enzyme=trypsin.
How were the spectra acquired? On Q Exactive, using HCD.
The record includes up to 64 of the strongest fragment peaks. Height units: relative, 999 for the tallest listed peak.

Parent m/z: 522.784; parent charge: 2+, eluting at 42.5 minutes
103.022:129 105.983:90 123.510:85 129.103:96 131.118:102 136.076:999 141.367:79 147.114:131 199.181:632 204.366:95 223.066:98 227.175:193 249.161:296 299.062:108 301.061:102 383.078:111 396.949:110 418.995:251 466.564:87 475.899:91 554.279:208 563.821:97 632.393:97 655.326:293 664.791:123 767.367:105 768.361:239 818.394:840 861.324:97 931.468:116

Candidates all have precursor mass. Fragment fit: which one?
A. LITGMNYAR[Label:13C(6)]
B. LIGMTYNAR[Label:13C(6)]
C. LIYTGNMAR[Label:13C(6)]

Final answer: C, LIYTGNMAR[Label:13C(6)]. Matches among the b and y ions: 3 for A, 3 for B and 5 for C.

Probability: 0.99
Matched peaks:
554.279: y(5)
655.326: y(6)
818.394: y(7)
931.468: y(8)
227.175: b(2)
199.181: a(2)
136.076: imm(Y)